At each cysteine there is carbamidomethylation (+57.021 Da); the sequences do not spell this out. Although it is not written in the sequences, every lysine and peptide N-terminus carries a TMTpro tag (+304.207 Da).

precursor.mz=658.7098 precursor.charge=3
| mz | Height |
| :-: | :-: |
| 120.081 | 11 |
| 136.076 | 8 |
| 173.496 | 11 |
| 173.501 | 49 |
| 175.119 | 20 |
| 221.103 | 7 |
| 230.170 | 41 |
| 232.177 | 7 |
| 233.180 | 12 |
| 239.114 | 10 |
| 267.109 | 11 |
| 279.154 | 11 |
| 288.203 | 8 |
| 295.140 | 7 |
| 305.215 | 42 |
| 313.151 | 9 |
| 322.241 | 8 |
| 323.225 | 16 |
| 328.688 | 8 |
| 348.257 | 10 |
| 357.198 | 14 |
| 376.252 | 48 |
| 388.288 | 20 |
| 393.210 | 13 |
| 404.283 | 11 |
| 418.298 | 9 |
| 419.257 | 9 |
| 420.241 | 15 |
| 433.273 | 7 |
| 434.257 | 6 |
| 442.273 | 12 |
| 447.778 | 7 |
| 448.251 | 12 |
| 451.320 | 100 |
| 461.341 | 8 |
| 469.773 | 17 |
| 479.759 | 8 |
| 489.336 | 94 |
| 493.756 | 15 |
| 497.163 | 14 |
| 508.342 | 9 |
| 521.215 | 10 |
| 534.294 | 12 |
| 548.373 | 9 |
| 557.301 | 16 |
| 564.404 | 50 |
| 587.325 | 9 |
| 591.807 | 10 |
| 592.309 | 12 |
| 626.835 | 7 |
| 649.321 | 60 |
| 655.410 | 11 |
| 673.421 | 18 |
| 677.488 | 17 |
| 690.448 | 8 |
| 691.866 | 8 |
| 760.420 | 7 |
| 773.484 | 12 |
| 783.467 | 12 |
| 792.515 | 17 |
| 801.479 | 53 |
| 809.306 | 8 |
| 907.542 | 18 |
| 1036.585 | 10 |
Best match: ALPSQHEDDILK
Posterior probability: 99%
Could also be: none
Mass error: -0.2 ppm
Intensity explained: 60%
Bond coverage: 10 of 11
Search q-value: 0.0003
Protein: Cytochrome P450 4F4 (Cyp4f4, P51869)
Residues: 277-288
Organism: Rattus norvegicus
Order taken from the database: P3-S4
Peak assignments: 451.320 (y1), 489.336 (b2), 649.321 (b9 2+), 801.479 (b5), 564.404 (y2), 376.252 (b1), 305.215 (cleaved tag), 907.542 (y5), 673.421 (b4), 469.773 (b6 2+), 792.515 (y4), 677.488 (y3), 497.163 (int HEDD), 534.294 (b7 2+), 783.467 (b5-H2O), 773.484 (a5), 592.309 (b8 2+ 13C), 655.410 (b4-H2O), 267.109 (int HE), 348.257 (a1), 239.114 (int HE-CO), 1036.585 (y6), 591.807 (b8 2+), 587.325 (y7 2+), 313.151 (int PSQ), 461.341 (a2), 295.140 (int PSQ-H2O)

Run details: Organism(s): Rattus norvegicus. Sample details: material: whole brain. Protease for the digest: trypsin. Fragmentation was carried out by HCD, with Orbitrap Fusion as the instrument.